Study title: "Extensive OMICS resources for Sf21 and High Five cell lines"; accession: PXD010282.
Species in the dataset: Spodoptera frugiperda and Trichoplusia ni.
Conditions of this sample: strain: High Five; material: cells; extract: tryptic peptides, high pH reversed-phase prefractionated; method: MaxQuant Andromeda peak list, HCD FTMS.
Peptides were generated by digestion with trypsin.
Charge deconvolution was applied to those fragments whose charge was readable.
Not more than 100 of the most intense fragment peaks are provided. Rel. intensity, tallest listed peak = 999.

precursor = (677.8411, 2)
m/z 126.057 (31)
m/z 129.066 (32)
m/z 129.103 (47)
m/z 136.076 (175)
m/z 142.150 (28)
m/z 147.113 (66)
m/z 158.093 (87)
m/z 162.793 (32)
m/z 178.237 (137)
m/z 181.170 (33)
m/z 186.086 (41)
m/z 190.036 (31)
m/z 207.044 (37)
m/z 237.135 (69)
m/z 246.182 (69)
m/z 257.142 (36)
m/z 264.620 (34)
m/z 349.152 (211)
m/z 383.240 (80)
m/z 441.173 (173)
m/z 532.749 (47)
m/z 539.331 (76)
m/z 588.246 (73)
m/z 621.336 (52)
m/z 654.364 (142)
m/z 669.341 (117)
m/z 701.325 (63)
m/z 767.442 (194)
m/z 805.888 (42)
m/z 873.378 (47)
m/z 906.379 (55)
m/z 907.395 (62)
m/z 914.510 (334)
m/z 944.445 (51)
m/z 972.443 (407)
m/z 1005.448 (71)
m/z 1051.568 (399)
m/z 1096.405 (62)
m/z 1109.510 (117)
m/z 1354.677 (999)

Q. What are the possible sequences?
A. DSTHFIDGVHVK
Confidence in the match: 99%
Alternative assignments: none found

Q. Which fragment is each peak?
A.
ion	m/z
precursor	1354.677
b9	972.443
y9	1051.568
y8	914.510
y7	767.442
b4	441.173
y6	654.364
b10	1109.510
y3	383.240
y5	539.331
b5	588.246
y2	246.182
internal VH	237.135
y1	147.113
b6	701.325
a9	944.445
y1-H2O	129.103
b8	873.378

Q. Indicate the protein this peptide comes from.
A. Mitochondrial import inner membrane translocase subunit TIM50 (LOC118274163, A0A2H1WSQ7, Spodoptera frugiperda), residues 257 to 268 (other genes whose proteins hold it: 1).